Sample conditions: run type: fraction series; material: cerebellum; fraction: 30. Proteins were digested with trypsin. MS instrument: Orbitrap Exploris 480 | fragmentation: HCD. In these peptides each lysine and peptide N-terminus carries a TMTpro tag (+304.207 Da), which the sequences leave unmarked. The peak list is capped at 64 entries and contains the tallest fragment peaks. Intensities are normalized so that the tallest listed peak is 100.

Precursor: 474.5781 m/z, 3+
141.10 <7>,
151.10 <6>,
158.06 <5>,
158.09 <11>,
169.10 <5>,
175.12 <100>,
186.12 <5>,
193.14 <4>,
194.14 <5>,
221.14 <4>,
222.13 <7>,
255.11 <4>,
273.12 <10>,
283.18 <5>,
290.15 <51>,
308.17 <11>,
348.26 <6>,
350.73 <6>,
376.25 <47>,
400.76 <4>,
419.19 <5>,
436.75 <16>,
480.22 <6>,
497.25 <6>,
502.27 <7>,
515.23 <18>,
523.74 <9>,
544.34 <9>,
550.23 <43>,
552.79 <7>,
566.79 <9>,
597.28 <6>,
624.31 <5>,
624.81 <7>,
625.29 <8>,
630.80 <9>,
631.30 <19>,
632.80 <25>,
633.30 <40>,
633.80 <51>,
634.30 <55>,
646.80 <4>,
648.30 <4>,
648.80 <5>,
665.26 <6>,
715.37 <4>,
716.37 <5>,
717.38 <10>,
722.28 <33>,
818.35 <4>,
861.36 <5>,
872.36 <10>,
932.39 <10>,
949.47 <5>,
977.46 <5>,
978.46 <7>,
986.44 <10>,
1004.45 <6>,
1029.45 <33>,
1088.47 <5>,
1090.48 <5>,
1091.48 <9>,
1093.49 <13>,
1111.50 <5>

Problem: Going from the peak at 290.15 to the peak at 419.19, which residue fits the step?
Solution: The two peaks differ by 129.04; this matches glutamate (E), residue mass 129.04.

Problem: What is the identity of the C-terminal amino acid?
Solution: Arginine, i.e. R.

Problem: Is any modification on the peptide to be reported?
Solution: Modifications to report: none.

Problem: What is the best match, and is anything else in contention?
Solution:
- APARGDMEDR - 0.99

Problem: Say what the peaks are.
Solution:
- int(PA-CO), 141.10
- y1-NH3, 158.09
- int(PA), 169.10
- y1, 175.12
- y2-NH3, 273.12
- y2, 290.15
- a1, 348.26
- b4++, 350.73
- b1, 376.25
- y3, 419.19
- b6++, 436.75
- int(PARGD), 497.25
- b7++, 502.27
- y9-NH3++, 515.23
- y9++, 523.74
- b3, 544.34
- y4, 550.23
- b8++, 566.79
- b9++, 624.31
- y5, 665.26
- y6, 722.28
- y7-NH3, 861.36
- y8-NH3, 932.39
- y9-NH3, 1029.45